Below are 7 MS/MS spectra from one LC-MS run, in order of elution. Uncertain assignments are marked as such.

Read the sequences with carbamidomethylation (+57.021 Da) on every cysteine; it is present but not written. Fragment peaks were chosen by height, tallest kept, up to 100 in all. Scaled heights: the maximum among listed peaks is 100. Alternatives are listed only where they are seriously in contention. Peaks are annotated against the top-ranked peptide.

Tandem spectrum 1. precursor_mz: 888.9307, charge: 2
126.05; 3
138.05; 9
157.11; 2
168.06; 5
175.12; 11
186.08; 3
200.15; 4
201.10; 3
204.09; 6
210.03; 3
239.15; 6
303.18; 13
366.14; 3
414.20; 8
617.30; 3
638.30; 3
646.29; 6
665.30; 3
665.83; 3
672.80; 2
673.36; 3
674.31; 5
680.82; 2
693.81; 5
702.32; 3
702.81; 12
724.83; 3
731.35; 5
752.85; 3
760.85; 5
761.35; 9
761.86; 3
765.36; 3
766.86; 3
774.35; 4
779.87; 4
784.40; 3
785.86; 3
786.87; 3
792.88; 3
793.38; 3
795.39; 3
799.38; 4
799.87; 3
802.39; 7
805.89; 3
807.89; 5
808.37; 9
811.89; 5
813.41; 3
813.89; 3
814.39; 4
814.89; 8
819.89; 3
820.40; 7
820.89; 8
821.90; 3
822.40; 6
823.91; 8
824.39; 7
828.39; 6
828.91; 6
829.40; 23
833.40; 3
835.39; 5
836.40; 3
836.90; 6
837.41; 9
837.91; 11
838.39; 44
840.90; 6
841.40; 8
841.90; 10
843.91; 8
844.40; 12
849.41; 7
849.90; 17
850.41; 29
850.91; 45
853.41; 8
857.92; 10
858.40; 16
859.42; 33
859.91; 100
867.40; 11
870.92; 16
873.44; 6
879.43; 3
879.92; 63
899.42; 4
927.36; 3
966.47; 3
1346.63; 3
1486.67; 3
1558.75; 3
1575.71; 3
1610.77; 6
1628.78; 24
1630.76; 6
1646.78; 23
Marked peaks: 175.12 y1+ +R, 303.18 y3+ +GA, 673.36 y6+ +LQE, 802.39 y7+ +E, 873.44 y8+ +A, 760.85 y13++, 157.11 y1-H2O+, 414.20 y4-H2O+, 784.40 y7-H2O+, 702.32 y12-H2O++, 1630.76 y14-H2O+, 239.15 b2-H2O+, 879.92 prec-H2O++
Proposed peptide: QKVEPLRAELQEGAR with an iron(III) ion in place of three protons (+52.911 Da) (unlocalised) [40%]
Precursor neutral mass: 1775.847 Da

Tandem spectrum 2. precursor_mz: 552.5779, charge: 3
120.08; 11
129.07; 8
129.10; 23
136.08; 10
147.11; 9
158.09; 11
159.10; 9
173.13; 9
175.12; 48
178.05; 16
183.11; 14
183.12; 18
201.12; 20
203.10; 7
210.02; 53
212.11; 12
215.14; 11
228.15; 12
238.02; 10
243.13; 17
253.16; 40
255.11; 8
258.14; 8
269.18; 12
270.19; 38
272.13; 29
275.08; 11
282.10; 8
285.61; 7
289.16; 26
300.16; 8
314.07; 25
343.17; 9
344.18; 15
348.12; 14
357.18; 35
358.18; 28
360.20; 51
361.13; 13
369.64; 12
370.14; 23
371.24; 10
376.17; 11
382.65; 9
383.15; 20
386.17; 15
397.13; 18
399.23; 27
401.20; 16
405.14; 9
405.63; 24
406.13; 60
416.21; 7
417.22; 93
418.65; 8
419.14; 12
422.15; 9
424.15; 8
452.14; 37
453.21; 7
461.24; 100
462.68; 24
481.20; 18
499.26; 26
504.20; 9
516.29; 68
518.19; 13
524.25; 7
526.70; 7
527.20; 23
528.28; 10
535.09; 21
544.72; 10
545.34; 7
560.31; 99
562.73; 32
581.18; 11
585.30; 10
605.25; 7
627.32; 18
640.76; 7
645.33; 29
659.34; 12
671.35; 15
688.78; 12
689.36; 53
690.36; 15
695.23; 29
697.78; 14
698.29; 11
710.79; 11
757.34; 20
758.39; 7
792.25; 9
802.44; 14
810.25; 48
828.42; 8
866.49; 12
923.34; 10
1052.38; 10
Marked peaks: 175.12 y1+ +R, 289.16 y2+ +N, 360.20 y3+ +A, 461.24 y4+ +T, 560.31 y5+ +V, 689.36 y6+ +E, 802.44 y7+ +L, 270.19 b2+ +IR, 452.14 b3+ +E(+52.91), 581.18 b4+ +E, 158.09 y1-NH3+, 272.13 y2-NH3+, 343.17 y3-NH3+, 253.16 b2-NH3+, 424.15 a3+, 401.20 internal EVTA
Proposed peptide: IREEGTDLEVTANR with an iron(III) ion in place of three protons (+52.911 Da) (unlocalised) [90%]
Precursor neutral mass: 1654.712 Da

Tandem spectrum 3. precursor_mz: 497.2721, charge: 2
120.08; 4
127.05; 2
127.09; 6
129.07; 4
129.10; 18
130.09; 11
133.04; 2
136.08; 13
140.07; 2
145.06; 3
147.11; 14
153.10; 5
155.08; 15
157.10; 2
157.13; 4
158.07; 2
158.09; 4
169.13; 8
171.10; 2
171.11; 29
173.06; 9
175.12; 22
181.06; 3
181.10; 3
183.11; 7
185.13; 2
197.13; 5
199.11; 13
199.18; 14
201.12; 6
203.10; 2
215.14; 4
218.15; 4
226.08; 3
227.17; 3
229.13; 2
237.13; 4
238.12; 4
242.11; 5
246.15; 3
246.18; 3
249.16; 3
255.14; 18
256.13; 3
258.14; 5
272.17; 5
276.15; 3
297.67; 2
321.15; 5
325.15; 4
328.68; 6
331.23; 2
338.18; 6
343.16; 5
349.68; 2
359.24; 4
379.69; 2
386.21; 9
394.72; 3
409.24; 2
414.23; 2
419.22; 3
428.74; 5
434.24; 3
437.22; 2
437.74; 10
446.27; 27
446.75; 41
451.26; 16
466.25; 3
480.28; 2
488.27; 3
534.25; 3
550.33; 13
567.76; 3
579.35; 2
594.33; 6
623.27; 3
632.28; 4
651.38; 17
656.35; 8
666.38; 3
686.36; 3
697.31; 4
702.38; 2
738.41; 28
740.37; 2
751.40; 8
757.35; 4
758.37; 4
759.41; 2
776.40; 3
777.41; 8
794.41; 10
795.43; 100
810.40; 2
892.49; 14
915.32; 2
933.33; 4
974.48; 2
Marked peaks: 175.12 y1+ +R, 338.18 y2+ +Y, 451.26 y3+ +L, 550.33 y4+ +V, 651.38 y5+ +T, 738.41 y6+ +S, 795.43 y7+ +G, 892.49 y8+ +P, 446.75 y8++, 199.11 b2+ +TP, 256.13 b3+ +G, 343.16 b4+ +S, 158.09 y1-NH3+, 321.15 y2-NH3+, 434.24 y3-NH3+, 437.74 y8-H2O++, 181.10 b2-H2O+, 238.12 b3-H2O+, 325.15 b4-H2O+, 171.11 a2+, 488.27 prec-H2O++, 127.05 internal GS-H2O, 127.09 internal PG-CO, 145.06 internal GS, 155.08 internal PG, 183.11 internal TV-H2O, 201.12 internal TV, 242.11 internal PGS, 136.08 immonium Y
Proposed peptide: TPGSTVLYR [99%]
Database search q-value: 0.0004; Precursor neutral mass: 992.530 Da; Residues whose order the peaks leave open: none

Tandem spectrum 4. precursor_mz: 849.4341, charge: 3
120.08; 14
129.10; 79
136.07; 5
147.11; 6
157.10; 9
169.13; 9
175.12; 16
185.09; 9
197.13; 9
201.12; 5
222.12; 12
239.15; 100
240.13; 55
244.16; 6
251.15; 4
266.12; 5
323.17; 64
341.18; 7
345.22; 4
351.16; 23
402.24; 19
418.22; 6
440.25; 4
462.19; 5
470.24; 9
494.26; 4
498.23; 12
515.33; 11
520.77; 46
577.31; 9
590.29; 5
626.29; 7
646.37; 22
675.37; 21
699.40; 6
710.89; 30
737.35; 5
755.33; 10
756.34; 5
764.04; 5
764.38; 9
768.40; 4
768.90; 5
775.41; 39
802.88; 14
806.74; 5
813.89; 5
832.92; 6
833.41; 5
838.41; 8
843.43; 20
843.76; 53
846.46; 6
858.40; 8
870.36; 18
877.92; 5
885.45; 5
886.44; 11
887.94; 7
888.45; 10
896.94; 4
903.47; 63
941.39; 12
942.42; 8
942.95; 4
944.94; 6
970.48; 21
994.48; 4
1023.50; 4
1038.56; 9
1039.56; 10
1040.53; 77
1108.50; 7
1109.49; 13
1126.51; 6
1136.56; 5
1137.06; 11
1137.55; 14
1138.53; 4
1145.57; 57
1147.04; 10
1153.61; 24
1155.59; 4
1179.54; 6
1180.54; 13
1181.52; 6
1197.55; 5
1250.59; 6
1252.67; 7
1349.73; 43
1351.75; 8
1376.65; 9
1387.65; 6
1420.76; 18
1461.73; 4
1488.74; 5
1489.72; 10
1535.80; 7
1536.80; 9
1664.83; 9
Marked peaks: 175.12 y1+ +R, 345.22 y3+ +GL, 402.24 y4+ +G, 515.33 y5+ +I, 646.37 y6+ +M, 775.41 y7+ +E, 903.47 y8+ +Q, 1040.53 y9+ +H, 520.77 y9++, 1153.61 y10+ +I, 577.31 y10++, 1252.67 y11+ +V, 1349.73 y12+ +P, 675.37 y12++, 1420.76 y13+ +A, 710.89 y13++, 1535.80 y14+ +D, 768.40 y14++, 1664.83 y15+ +E, 832.92 y15++, 896.94 y16++ +Q, 970.48 y17++ +F, 1145.57 y21++, 764.04 y21+++, 806.74 y22+++ +K, 1126.51 b10+, 1197.55 b11+ +A, 886.44 b16++, 885.45 y8-H2O+, 1023.50 y9-NH3+, 887.94 y16-H2O++, 888.45 y16-NH3++, 1136.56 y21-H2O++, 1137.06 y21-NH3++, 239.15 b2-H2O+, 240.13 b2-NH3+, 120.08 b2-H2O++, 590.29 b6-NH3+, 737.35 b7-NH3+, 1108.50 b10-H2O+, 1109.49 b10-NH3+, 1179.54 b11-H2O+, 1180.54 b11-NH3+, 1376.65 b13-NH3+, 1488.74 b14-H2O+, 1489.72 b14-NH3+, 813.89 b15-NH3++, 877.92 b16-NH3++, 843.43 prec-H2O+++, 843.76 prec-NH3+++, 129.10 internal GV-CO, 157.10 internal GV, 169.13 internal PV-CO, 197.13 internal PV, 251.15 internal IH, 266.12 internal HQ, 323.17 internal KPD(-18.01), 351.16 internal PD(-18.01)GV, 498.23 internal PD(-18.01)GVF, 626.29 internal PD(-18.01)GVFQ, 764.38 y21+++ isotope, 768.90 y14++ isotope, 1536.80 y14+ isotope
Proposed peptide: QKPD(-18.01)GVFQEDAPVIHQEMIGGLR [80%]
Precursor neutral mass: 2545.280 Da

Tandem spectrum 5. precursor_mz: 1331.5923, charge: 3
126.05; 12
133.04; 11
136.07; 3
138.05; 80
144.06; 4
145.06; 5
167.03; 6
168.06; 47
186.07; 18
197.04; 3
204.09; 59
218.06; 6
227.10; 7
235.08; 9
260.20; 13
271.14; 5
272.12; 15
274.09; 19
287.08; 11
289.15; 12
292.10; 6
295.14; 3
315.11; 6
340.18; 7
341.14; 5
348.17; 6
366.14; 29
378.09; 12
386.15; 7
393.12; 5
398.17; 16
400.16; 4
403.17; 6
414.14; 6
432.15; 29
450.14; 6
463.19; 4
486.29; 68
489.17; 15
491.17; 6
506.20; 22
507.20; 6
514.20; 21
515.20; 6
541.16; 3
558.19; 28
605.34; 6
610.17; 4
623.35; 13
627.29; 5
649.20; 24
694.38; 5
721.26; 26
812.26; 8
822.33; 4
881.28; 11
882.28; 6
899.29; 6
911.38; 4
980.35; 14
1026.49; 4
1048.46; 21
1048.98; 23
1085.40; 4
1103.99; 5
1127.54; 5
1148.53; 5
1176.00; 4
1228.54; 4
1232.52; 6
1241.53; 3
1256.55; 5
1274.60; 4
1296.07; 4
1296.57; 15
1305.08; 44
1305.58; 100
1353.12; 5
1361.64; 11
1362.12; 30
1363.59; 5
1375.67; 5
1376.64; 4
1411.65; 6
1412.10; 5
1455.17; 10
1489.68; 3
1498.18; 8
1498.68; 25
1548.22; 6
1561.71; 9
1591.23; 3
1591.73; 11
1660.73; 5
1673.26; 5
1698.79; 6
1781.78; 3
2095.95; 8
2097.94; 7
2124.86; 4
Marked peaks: 260.20 y2+ +LK, 486.29 y4+ +PE, 623.35 y5+ +H, 694.38 y6+ +A, 1026.49 y9+ +CTA, 1127.54 y10+ +T, 1274.60 y11+ +F, 1375.67 y12+ +T, 1561.71 y14+ +GE, 1698.79 y15+ +H, 2095.95 y18+ +PWN, 1256.55 y22++, 1305.08 y23++ +P, 1498.18 y27++, 1591.23 y29++ +SV, 272.12 b2+ +(+43.01)-DL, 432.15 b3+ +C, 489.17 b4+ +G, 649.20 b5+ +C, 812.26 b6+ +Y, 899.29 b7+ +S, 1085.40 b9+ +VS, 605.34 y5-H2O+, 1103.99 y19-NH3++, 1296.07 y23-H2O++, 1296.57 y23-NH3++, 1353.12 y24-NH3++, 1489.68 y27-NH3++, 414.14 b3-H2O+, 881.28 b7-H2O+, 980.35 b8-H2O+, 315.11 internal PGC, 340.18 internal PEL, 378.09 internal CGC, 386.15 internal PGCA, 491.17 internal LCGC, 514.20 internal PGCAQ, 133.04 immonium C(cam), 136.07 immonium Y, 1305.58 y23++ isotope, 1498.68 y27++ isotope, 1591.73 y29++ isotope
Proposed peptide: (+43.01)-DLCGCYSVSSVLPGCAQPWNHGETFTCTAAHPELK [80%]
Precursor neutral mass: 3991.755 Da

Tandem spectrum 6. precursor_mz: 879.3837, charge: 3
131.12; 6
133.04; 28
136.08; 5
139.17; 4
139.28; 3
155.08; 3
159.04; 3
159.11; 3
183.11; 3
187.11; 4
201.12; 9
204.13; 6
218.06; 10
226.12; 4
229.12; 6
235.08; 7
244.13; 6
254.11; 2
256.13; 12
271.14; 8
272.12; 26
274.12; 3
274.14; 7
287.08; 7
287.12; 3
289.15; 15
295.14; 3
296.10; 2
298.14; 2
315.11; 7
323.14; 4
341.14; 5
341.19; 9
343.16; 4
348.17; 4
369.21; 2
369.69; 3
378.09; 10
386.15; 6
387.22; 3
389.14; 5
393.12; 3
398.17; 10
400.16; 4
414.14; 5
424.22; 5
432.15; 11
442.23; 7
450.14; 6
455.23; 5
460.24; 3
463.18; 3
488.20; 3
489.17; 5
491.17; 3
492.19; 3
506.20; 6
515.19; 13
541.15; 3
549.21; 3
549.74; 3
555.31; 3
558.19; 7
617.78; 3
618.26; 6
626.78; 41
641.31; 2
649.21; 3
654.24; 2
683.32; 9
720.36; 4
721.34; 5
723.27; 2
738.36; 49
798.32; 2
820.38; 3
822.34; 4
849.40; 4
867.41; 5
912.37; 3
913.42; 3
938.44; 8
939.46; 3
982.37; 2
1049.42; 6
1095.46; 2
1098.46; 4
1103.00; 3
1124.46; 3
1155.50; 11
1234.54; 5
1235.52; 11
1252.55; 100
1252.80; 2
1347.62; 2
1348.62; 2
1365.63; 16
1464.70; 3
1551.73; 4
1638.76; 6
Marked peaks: 204.13 y2+ +GK, 341.19 y3+ +H, 455.23 y4+ +N, 641.31 y5+ +W, 738.36 y6+ +P, 369.69 y6++, 867.41 y7+ +E, 938.44 y8+ +A, 549.74 y9++ +C, 1155.50 y10+ +G, 1252.55 y11+ +P, 626.78 y11++, 1365.63 y12+ +L, 683.32 y12++, 1464.70 y13+ +V, 1551.73 y14+ +S, 1638.76 y15+ +S, 1103.00 y20++, 159.04 b1+ +(+43.01)-D, 272.12 b2+ +L, 432.15 b3+ +C, 489.17 b4+ +G, 649.21 b5+ +C, 187.11 y2-NH3+, 721.34 y6-NH3+, 849.40 y7-H2O+, 1234.54 y11-H2O+, 1235.52 y11-NH3+, 617.78 y11-H2O++, 618.26 y11-NH3++, 1347.62 y12-H2O+, 1348.62 y12-NH3+, 254.11 b2-H2O+, 414.14 b3-H2O+, 244.13 a2+, 155.08 internal PG, 218.06 internal CG, 256.13 internal SVS-H2O, 274.12 internal LC, 274.14 internal SVS, 298.14 internal AEP, 315.11 internal PGC, 378.09 internal CGC, 386.15 internal PGCA, 387.22 internal SSVL, 491.17 internal LCGC, 515.19 internal PGCAE, 541.15 internal CGCY, 133.04 immonium C(cam), 136.08 immonium Y
Proposed peptide: (+43.01)-DLCGCYSVSSVLPGCAEPWNHGK [85%]
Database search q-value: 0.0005; Precursor neutral mass: 2635.129 Da; Residues whose order the peaks leave open: Y6-V8, G22-K23

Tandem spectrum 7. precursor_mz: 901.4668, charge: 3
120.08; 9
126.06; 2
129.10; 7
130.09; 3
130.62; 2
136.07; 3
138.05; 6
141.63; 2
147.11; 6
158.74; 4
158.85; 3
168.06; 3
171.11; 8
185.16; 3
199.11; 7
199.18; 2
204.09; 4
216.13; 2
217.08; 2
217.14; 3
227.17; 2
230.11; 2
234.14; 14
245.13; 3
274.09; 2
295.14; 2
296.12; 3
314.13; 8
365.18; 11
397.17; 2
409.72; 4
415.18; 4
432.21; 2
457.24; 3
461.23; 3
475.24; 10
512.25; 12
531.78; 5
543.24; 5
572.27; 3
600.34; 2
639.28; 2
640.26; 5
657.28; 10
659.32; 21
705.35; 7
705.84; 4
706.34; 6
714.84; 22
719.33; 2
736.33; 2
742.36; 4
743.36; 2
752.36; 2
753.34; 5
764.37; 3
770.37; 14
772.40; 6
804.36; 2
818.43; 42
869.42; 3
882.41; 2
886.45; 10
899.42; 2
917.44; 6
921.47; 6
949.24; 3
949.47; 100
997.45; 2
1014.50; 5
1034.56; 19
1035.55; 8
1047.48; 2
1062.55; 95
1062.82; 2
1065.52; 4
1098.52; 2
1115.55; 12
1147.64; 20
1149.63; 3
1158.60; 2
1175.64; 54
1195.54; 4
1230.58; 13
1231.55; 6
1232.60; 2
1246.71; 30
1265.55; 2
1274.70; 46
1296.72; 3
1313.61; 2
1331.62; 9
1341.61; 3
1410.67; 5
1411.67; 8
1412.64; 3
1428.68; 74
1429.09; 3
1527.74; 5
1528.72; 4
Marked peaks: 147.11 y1+ +K, 234.14 y2+ +S, 365.18 y3+ +M, 512.25 y4+ +F, 659.32 y5+ +F, 772.40 y6+ +I, 886.45 y7+ +N, 1014.50 y8+ +Q, 1115.55 y9+ +T, 1230.58 y10+ +D, 1331.62 y11+ +T, 1428.68 y12+ +P, 714.84 y12++, 1527.74 y13+ +V, 461.23 b3+ +(+43.01)-FNR, 705.35 b5+ +PF, 818.43 b6+ +L, 409.72 b6++, 949.47 b7+ +M, 475.24 b7++, 1062.55 b8+ +I, 531.78 b8++, 1175.64 b9+ +I, 1274.70 b10+ +V, 129.10 y1-H2O+, 130.09 y1-NH3+, 216.13 y2-H2O+, 869.42 y7-NH3+, 1098.52 y9-NH3+, 1313.61 y11-H2O+, 1410.67 y12-H2O+, 705.84 y12-H2O++, 1158.60 b9-NH3+, 921.47 a7+, 1034.56 a8+, 1147.64 a9+, 1246.71 a10+, 171.11 internal PT-CO, 199.11 internal PT, 199.18 internal II-CO, 217.08 internal TD, 217.14 internal LM-CO, 227.17 internal II, 230.11 internal TQ, 245.13 internal LM, 295.14 internal FF, 296.12 internal PTD-H2O, 314.13 internal PTD, 415.18 internal PTDT, 457.24 internal TQNI, 543.24 internal PTDTQ, 657.28 internal PTDTQN, 120.08 immonium F, 706.34 y12-H2O++ isotope, 1411.67 y12-H2O+ isotope
Proposed peptide: (+43.01)-FNRPFLMIIVPTDTQNIFFMSK [80%]
Precursor neutral mass: 2701.379 Da

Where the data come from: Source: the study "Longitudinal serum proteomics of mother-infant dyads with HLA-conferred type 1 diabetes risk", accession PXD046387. organism=Homo sapiens. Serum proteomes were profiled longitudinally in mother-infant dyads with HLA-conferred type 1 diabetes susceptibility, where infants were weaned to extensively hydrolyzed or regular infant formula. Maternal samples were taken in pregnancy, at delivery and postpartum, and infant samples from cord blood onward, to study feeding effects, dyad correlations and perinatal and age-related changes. Sample details: material: serum; clinical group: HLA-conferred type 1 diabetes risk; time: time of delivery. The sample was digested using trypsin. Instrument and fragmentation method: Q Exactive HF, HCD.